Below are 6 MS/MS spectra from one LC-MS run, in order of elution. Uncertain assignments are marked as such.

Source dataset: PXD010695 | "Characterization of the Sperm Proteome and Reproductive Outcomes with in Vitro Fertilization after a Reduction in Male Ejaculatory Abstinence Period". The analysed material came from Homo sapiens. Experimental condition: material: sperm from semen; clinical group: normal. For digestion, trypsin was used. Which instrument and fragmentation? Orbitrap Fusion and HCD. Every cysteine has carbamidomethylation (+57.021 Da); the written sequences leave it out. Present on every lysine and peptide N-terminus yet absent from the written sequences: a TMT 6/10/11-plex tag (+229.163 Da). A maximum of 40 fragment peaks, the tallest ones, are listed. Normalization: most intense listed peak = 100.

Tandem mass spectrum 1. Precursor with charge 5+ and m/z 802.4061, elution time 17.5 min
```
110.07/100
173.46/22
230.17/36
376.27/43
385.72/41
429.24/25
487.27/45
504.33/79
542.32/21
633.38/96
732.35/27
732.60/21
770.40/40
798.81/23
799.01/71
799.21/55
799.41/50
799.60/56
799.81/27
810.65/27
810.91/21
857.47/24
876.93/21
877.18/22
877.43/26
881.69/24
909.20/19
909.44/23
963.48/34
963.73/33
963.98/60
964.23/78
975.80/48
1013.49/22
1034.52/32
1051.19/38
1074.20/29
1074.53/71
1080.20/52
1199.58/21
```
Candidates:
- QEPWHGEN[Deamidated]AKGESGQSTNREQDLLSHEQK [very weak]
- QEPWHGENAKGESGQSTN[Deamidated]REQDLLSHEQK [very weak]
- QEPWHGENAKGESGQSTNREQ[Deamidated]DLLSHEQK [very weak]
- QEPWHGENAKGESGQ[Deamidated]STNREQDLLSHEQK [very weak]
Ion assignments, taking the likeliest candidate:
110.07	imm H
633.38	y3
504.33	y2
799.01	p-NH3^5
799.60	p-NH3^5 3rd isotope
799.21	p-NH3^5 isotope
1080.20	b25+++
799.41	p-NH3^5 2nd isotope
975.80	b22+++
487.27	b2
376.27	y1
385.72	y4++
770.40	b4
1051.19	b24+++
230.17	tag ion
1034.52	y24+++
429.24	y5++
857.47	y5
798.81	p-H2O^5
1013.49	b23+++
542.32	y7++

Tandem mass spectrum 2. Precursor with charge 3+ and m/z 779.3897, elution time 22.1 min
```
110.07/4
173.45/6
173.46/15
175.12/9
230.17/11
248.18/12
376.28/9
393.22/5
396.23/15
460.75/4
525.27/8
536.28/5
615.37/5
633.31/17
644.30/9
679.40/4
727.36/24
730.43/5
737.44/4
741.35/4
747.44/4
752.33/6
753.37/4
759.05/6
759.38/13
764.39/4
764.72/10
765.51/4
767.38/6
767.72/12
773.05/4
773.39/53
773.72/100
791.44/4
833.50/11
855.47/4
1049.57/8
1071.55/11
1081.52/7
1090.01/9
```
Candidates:
- MKDTDSEEEIREAFR and a sodium ion in place of a proton (+21.982 Da), position not fixed by the fragments [strong]
Protein: Calmodulin-1 (CALM1, P0DP23)
Ion assignments:
773.72	p-NH3+++
773.39	p-H2O+++
633.31	y10++
396.23	y6++
230.17	tag ion
1071.55	b5
175.12	y1
525.27	y8++
1081.52	b14++
536.28	b5++
393.22	y3
855.47	b3
460.75	y7++
741.35	y12++

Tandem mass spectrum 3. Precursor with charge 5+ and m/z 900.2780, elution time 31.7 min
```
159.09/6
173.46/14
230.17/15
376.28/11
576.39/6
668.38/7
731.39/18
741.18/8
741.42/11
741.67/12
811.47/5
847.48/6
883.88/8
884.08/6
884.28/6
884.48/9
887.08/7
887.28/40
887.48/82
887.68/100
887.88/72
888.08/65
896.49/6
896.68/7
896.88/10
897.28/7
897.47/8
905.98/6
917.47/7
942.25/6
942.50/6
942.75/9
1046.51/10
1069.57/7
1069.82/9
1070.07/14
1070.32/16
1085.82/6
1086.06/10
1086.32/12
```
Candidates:
- TVWDWELM[Oxidation]NDIKPIWQRPSKEVEEDEYK via the M+1 peak [weak]
Ion assignments:
887.68	p-CH4SO^5 2nd isotope
887.48	p-CH4SO^5 isotope
887.88	p-CH4SO^5 3rd isotope
887.28	p-CH4SO^5
731.39	b4
230.17	tag ion
376.28	y1
1046.51	b6
896.88	p-NH3^5 isotope
668.38	y3
917.47	b5
896.68	p-NH3^5
905.98	y11++
159.09	imm W

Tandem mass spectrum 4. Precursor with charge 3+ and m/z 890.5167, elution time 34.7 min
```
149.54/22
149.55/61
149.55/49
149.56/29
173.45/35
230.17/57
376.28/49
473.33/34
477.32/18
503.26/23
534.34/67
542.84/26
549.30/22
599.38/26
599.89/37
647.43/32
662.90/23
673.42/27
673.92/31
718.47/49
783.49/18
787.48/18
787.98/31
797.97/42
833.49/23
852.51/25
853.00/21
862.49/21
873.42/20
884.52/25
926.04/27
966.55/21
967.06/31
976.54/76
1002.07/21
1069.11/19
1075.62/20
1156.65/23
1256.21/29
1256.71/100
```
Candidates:
- EKAPSIIFIDELDAIGTK, carrying a sodium ion in place of a proton (+21.982 Da) at an undetermined site [strong]
Protein: 26S proteasome regulatory subunit 6A (PSMC3, P17980)
Ion assignments:
976.54	b13++
534.34	y3
230.17	tag ion
376.28	y1
718.47	y5
599.89	b7++ isotope
647.43	y4
599.38	b7++
542.84	b6++
884.52	p-H2O+++
833.49	y6
549.30	y8++
862.49	b11++
477.32	y2

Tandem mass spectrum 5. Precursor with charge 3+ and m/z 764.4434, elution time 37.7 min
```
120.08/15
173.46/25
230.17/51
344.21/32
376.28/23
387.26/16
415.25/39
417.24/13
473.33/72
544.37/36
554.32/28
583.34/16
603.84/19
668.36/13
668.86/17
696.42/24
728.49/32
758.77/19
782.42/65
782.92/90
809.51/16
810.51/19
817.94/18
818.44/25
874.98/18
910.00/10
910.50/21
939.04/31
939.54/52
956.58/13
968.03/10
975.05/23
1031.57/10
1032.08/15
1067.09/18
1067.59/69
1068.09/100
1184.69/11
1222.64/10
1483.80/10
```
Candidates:
- NAPAIIFIDELDAIAPK and a sodium ion in place of a proton (+21.982 Da), position not fixed by the fragments [strong]
Protein: Transitional endoplasmic reticulum ATPase (VCP, P55072)
Ion assignments:
473.33	y2
939.54	y15++ isotope
230.17	tag ion
415.25	b2
544.37	y3
344.21	b1
728.49	y5
939.04	y15++
554.32	y8++
696.42	b5
376.28	y1
758.77	p-NH3+++
809.51	b6
583.34	b4
387.26	a2
120.08	imm F
956.58	b7
1184.69	b9
1222.64	y9

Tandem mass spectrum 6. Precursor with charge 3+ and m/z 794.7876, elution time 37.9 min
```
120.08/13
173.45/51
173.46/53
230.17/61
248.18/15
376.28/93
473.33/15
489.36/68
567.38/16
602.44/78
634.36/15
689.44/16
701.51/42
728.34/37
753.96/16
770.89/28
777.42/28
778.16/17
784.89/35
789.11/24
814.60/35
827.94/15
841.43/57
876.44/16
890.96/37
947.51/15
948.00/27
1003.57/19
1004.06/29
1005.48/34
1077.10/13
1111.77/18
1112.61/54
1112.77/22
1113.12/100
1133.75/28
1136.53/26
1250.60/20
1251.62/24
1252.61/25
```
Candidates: no peptide assigned